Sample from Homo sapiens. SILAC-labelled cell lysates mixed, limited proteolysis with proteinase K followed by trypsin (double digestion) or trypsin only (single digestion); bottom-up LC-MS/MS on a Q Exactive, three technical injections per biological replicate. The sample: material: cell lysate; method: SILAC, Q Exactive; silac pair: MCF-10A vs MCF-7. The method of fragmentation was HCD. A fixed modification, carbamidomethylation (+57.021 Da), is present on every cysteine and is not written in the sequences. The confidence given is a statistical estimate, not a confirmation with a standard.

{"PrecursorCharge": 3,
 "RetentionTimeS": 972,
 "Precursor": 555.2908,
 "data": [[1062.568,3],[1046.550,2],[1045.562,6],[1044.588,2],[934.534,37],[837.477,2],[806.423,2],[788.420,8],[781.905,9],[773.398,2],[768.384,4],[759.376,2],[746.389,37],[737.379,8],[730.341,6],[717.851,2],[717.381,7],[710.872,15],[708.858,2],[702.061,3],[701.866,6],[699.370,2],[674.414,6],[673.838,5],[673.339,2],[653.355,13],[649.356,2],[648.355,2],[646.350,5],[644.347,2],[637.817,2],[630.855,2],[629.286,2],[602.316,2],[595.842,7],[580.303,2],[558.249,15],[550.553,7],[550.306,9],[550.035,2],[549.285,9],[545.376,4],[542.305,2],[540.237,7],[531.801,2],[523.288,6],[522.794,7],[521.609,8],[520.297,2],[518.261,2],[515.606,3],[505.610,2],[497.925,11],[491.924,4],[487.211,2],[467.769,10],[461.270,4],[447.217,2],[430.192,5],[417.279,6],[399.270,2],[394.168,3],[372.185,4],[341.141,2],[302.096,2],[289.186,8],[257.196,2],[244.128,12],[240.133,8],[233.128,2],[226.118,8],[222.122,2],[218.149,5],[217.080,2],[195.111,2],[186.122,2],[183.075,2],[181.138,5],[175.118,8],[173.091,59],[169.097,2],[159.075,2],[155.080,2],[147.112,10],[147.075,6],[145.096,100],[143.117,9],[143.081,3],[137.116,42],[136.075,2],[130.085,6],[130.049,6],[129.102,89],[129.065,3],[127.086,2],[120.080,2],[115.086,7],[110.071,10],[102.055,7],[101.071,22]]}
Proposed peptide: TAADDKQPYEKKAAK
Confidence: confident
Alternatives: n/a
PTMs: none | Calculated monoisotopic mass: 1662.8577 Da | Matched intensity: 72% | From protein: High mobility group protein B1 (HMGB1, P09429) | Location: 136-150 | Precursor neutral mass: 1662.851 Da
Peaks accounted for: y3++ (145.10); y1-H2O (129.10); b2 (173.09); y13++ (746.39); y8 (934.53); immonium Q (101.07); y12++ (710.87); y11++ (653.36); b3 (244.13); y13+++ (497.93); y1 (147.11); y8++ (467.77); y14++ (781.91); p-H2O+++ (549.29); y13-H2O++ (737.38); y3 (289.19); y14+++ (521.61); b3-H2O (226.12); y9-H2O++ (522.79); y10++ (595.84); immonium E (102.06); int AA-CO (115.09); y9-NH3 (1045.56); y6 (674.41); y4 (417.28); y9-NH3++ (523.29); y1-NH3 (130.09); b7 (730.34); y12-H2O++ (701.87); int PYEKK (646.35); y2 (218.15); int ADDK (430.19); y5 (545.38); int DKQ (372.19); int AA (143.08); b2-H2O (155.08); y7 (837.48); y9-H2O (1044.59); b9-NH3++ (487.21); y4-H2O (399.27); immonium Y (136.08); int ADD (302.10); y14-NH3++ (773.40); int PYEK (518.26); y9++ (531.80); int KK (257.20); b14++ (759.38); y11-H2O++ (644.35); b4-H2O (341.14)